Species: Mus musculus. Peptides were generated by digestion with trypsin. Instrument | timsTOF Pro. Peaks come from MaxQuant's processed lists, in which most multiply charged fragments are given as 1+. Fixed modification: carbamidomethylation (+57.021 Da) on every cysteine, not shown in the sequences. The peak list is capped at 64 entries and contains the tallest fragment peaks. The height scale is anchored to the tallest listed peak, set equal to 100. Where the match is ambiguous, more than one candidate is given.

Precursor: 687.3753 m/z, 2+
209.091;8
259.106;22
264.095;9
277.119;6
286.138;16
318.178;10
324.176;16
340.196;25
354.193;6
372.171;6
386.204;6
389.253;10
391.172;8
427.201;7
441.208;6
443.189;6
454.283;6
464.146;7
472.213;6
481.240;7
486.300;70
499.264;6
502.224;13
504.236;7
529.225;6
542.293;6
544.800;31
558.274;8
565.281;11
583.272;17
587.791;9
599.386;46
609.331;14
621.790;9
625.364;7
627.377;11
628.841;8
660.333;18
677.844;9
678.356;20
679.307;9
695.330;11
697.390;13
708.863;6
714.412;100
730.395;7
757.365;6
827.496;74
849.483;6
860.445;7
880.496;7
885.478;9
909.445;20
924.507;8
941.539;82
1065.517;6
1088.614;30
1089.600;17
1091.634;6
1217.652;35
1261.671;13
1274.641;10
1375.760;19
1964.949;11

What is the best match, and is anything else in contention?
GVEFNIDLPNKK (very strong, 99%)

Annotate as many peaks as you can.
259.106 EF-H2O internal
277.119 EF internal
286.138 b3+
340.196 PNK internal
389.253 y3+
486.300 y4+
544.800 y9++
599.386 y5+
609.331 y10++
660.333 b6+
697.390 y6-NH3+
714.412 y6+
827.496 y7+
924.507 y8-NH3+
941.539 y8+
1088.614 y9+
1217.652 y10+

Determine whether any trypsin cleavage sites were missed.
1, on the C-terminal side of K11.

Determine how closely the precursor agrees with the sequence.
Taking 687.3748 as the calculated m/z, the error equals +0.7 ppm.